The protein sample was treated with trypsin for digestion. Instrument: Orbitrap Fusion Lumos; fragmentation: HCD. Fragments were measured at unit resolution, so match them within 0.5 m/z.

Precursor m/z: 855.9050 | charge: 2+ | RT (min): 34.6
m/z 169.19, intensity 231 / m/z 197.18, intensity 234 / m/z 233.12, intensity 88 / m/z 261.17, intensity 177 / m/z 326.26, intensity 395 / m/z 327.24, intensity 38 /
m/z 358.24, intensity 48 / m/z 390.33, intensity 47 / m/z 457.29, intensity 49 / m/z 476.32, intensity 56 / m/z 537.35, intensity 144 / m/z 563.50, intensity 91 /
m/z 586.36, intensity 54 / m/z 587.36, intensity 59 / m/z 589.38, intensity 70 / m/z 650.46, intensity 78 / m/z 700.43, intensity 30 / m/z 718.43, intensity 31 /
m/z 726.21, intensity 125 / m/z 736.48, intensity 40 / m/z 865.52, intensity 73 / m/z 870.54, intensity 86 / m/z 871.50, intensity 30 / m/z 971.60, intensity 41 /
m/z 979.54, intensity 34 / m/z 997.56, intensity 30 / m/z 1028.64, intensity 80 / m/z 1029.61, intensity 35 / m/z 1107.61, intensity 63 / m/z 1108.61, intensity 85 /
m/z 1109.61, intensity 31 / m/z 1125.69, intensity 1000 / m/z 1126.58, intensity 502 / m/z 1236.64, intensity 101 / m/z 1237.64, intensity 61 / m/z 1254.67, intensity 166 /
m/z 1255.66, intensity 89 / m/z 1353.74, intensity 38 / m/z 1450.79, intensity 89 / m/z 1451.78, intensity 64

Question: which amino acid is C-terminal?
Lysine (K)

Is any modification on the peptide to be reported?
No, none.

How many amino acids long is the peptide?
Number of residues: 15.

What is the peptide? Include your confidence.
MEPVEPGTGYIFENK
Assignment confidence: almost certain

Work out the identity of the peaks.
- a2, 233.12
- b2 or y2, 261.17
- b3, 358.24
- y3, 390.33
- b4, 457.29
- y4, 537.35
- y10 2+, 563.50
- b5, 586.36
- y5, 650.46
- y13 2+, 726.21
- y7, 870.54
- y7 isotope, 871.50
- y8, 971.60
- y9, 1028.64
- y9 isotope, 1029.61
- y10-H2O, 1107.61
- y10-NH3, 1108.61
- y10-NH3 isotope, 1109.61
- y10, 1125.69
- y10 isotope, 1126.58
- y11-H2O, 1236.64
- y11, 1254.67
- y11 isotope, 1255.66
- y12, 1353.74
- y13 or b13, 1450.79

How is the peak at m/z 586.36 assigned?
The peak at m/z 586.36 comes from b5, that is, the first 5 residues (MEPVE), charge 1+.

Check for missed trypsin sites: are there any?
Zero missed sites.

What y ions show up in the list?
y3, y4, y5, y7, y8, y9, y10, y11, y12 and y13.

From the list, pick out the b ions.
b3, b4 and b5.